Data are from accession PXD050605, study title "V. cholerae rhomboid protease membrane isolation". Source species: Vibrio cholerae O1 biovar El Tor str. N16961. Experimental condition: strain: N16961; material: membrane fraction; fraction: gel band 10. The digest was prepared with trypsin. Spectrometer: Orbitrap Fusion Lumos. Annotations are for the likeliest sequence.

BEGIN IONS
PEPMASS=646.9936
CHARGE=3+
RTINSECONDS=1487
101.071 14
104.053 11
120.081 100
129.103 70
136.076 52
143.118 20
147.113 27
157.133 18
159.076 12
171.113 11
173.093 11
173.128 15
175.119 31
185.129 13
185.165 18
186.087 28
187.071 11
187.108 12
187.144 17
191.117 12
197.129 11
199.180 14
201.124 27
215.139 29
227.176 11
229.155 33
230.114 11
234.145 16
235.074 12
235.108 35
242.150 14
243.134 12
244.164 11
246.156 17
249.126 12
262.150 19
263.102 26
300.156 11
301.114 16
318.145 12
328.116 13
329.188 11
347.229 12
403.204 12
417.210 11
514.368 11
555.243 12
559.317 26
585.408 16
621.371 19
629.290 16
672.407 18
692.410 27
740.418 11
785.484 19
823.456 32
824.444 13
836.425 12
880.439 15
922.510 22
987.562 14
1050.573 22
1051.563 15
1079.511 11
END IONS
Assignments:
101.07 → imm(Q)
104.05 → imm(M)
120.08 → imm(F)
175.12 → y1
235.11 → a2
263.10 → b2
328.12 → int(PDD)
555.24 → int(PDDVQ)
621.37 → y5
692.41 → y6
823.46 → y7
922.51 → y8
1050.57 → y9
Putative peptide: DFVTPDDVQVMAFSVLR (prob. 0.90)
Formula: C87H135N21O27S; Error: +1.7 ppm; Matched intensity: 29%; Bond coverage: 7 of 16; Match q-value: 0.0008; Protein: MoxR-related protein (VC_A0175, Q9KMZ1); Residues: 272-288; Taxon: Vibrio cholerae; Precursor neutral mass: 1937.959 Da; Stretches of unproven order: D1-F2, V3-V8, F13-L16